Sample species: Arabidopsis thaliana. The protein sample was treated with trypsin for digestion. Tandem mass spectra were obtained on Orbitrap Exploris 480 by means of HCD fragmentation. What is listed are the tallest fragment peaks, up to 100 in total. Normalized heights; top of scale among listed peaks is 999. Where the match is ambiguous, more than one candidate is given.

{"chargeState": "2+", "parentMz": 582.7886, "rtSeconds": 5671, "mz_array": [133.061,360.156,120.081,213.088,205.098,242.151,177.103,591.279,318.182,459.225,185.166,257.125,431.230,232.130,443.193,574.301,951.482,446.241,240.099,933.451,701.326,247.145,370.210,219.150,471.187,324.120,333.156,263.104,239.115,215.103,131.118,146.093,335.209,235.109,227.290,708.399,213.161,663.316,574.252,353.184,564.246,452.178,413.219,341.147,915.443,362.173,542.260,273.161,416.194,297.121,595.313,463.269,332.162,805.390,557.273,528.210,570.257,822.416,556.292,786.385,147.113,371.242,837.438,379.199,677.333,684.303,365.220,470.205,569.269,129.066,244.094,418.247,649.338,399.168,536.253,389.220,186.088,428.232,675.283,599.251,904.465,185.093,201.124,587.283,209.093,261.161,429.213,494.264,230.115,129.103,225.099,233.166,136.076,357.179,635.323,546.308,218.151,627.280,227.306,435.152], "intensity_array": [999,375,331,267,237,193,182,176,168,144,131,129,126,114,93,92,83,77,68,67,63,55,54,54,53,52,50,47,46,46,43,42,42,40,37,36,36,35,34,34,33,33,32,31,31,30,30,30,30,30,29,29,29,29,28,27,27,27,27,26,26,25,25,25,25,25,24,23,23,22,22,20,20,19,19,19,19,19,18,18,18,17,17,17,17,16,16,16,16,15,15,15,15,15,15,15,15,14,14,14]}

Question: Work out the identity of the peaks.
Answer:
120.081: immonium F
133.061: y_1
177.103: a_2
185.093: internal PD-CO
205.098: b_2
213.088: internal PD
215.103: y_2-NH3
219.150: internal FV-CO
232.130: y_2
233.166: internal FL-CO
235.109: internal DF-CO
242.151: internal LQ
247.145: internal FV
257.125: internal QQ
261.161: internal FL
263.104: internal DF
318.182: b_3
341.147: internal QPD
360.156: internal PDF
362.173: y_3-NH3
370.210: internal LQQ
379.199: y_3
389.220: internal FLQ
418.247: a_4
428.232: b_4-H2O
429.213: b_4-NH3
446.241: b_4
459.225: internal PDFV
546.308: a_5
556.292: b_5-H2O
557.273: b_5-NH3
574.252: y_5-NH3
574.301: b_5
591.279: y_5
701.326: y_6-H2O
786.385: b_7
915.443: b_8-H2O
933.451: b_8

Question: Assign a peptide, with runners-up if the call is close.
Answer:
- GFLQQPDFVN [confident, 99%]

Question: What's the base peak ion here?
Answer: m/z: 133.061 | Ion: y_1 | Description: the last residue (N), charge 1+

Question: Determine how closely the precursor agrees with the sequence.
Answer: +1.3 ppm, based on a calculated m/z of 582.7878.